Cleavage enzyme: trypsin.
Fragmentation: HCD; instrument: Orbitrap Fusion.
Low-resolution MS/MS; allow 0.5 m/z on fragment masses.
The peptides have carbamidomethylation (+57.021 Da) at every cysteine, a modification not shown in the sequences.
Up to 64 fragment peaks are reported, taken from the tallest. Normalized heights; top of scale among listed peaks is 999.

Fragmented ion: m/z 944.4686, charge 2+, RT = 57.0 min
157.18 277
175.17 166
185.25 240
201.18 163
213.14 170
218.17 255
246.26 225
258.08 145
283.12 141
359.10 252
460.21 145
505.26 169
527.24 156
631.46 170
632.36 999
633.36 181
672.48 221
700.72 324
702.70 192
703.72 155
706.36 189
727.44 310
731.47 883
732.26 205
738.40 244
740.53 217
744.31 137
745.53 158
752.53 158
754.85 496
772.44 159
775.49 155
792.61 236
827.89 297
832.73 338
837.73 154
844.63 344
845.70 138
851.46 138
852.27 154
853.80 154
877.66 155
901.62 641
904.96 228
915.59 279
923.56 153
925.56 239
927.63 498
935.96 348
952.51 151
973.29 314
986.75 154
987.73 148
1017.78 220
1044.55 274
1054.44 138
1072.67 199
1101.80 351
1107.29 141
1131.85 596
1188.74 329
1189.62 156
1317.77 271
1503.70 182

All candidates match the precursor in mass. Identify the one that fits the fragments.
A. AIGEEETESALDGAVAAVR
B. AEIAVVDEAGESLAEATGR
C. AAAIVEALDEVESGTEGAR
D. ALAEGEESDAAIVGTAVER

D, namely ALAEGEESDAAIVGTAVER.

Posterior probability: 0.99
Peak labels:
157.18 a2 or y1-H2O
175.17 y1
185.25 b2
632.36 y6
633.36 y6 iso1
672.48 a7
731.47 y7
752.53 y15^2
844.63 y8
845.70 y8 iso1
915.59 y9
935.96 prec-H2O^2
986.75 y10
1044.55 b11
1101.80 y11
1188.74 y12
1189.62 y12 iso1
1317.77 y13
1503.70 y15